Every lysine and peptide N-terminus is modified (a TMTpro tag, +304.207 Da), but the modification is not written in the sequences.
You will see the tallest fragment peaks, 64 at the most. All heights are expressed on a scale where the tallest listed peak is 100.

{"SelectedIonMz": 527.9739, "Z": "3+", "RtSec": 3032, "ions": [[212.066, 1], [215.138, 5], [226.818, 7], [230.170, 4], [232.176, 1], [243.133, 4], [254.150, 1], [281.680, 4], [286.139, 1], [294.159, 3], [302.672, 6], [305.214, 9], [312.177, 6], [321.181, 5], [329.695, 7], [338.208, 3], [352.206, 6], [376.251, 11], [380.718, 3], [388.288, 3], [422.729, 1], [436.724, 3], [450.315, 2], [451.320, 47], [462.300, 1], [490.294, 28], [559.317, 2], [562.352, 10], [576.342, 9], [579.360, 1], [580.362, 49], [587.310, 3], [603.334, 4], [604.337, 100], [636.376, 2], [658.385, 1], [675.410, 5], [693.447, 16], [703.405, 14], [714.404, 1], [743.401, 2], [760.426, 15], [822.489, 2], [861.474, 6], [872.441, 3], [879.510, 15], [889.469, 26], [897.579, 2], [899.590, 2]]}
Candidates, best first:
- ANNVGELEK	0.99
Molecular formula: C56[13C]14H118N14[15N]4O22
Mass error: -1.3 ppm
Matched intensity: 83%
Precursor neutral mass: 1580.900 Da
Residues whose order the peaks leave open: none
Peak annotations:
ion	m/z
int EL-CO	215.138
int EL	243.133
y2-H2O(2+)	281.680
int VGE	286.139
whole tag	305.214
b1	376.251
y1	451.320
a2	462.300
b2	490.294
y2-H2O	562.352
a3	576.342
y2	580.362
b3-NH3	587.310
b3	604.337
a4	675.410
y3	693.447
b4	703.405
b5-NH3	743.401
b5	760.426
y4	822.489
a6	861.474
b6-NH3	872.441
y5	879.510
b6	889.469

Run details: Enzyme used for proteolysis: trypsin. Instrument | Orbitrap Fusion Lumos.